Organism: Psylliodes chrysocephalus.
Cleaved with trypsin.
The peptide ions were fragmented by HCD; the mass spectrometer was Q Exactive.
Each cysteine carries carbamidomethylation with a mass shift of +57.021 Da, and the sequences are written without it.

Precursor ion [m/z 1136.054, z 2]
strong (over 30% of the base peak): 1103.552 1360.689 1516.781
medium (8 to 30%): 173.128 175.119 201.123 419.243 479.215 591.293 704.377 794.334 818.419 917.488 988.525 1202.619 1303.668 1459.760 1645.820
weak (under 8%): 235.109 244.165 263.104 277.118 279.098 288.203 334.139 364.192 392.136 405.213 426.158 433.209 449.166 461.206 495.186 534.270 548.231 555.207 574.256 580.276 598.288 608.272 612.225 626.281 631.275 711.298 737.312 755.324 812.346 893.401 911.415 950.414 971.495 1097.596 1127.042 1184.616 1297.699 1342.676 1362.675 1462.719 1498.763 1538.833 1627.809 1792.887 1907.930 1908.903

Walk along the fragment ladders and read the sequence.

The neutral mass of the precursor (m/z 1136.054, 2+) is 2270.093 Da.

For the y series, read from the C-terminus and start from water plus a proton (19.018):
y1 175.119: +156.101 = R
y2 288.203: +113.084 = L/I
y3 419.243: +131.040 = M
y4 534.270: +115.027 = D
y5 591.293: +57.023 = G
y6 704.377: +113.084 = L/I
y7 818.419: +114.042 = N
y8 917.488: +99.069 = V
y9 988.525: +71.037 = A
y10 1103.552: +115.027 = D
y11 1202.619: +99.067 = V
y12 1303.668: +101.049 = T
y13 1360.689: +57.021 = G
y14 1459.760: +99.071 = V
y15 1516.781: +57.021 = G
y16 1645.820: +129.039 = E
y17 1792.887: +147.067 = F
y18 1907.930: +115.043 = D
How far from the last y ion to MH+? 363.17 = an unresolved gap

b series (read from the N-terminus; start 1.007, a proton):
b2 201.123: +200.116 = a gap that may be L/I + S, or T + V (this step gives no order)
b4 479.215: +278.092 = a gap that may be D + Y, or F + M, or M + M(+15.99) (this step gives no order)
b5 626.281: +147.066 = F
b6 755.324: +129.043 = E
b7 812.346: +57.022 = G
b8 911.415: +99.069 = V

From b 201.123, y 1907.930 and the neutral mass: 163.06 = Y

From these steps alone: {200.116}YDFEGVGTVDAVNLGDMLR. I and L are not distinguished.

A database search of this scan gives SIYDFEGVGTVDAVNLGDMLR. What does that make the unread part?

200.116 Da is SI, whose residues add up to 200.116.
The peptide's calculated mass is 2270.089 Da.

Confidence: confident, 99%
Peak labels: 173.128 = a2, 175.119 = y1, 201.123 = b2, 235.109 = DF-CO internal, 263.104 = DF internal, 277.118 = FE internal, 279.098 = YD internal, 288.203 = y2, 334.139 = FEG internal, 419.243 = y3, 433.209 = FEGV internal, 449.166 = DFEG internal, 461.206 = b4-H2O, 479.215 = b4, 534.270 = y4, 555.207 = YDFE internal, 591.293 = y5, 598.288 = a5, 608.272 = b5-H2O, 626.281 = b5, 704.377 = y6, 737.312 = b6-H2O, 755.324 = b6, 794.334 = b7-H2O, 812.346 = b7, 818.419 = y7, 893.401 = b8-H2O, 911.415 = b8, 917.488 = y8, 971.495 = y9-NH3, 988.525 = y9, 1103.552 = y10, 1127.042 = precursor-H2O²⁺, 1184.616 = y11-H2O, 1202.619 = y11, 1303.668 = y12, 1342.676 = y13-H2O, 1360.689 = y13, 1459.760 = y14, 1498.763 = y15-H2O, 1516.781 = y15, 1627.809 = y16-H2O, 1645.820 = y16, 1792.887 = y17, 1907.930 = y18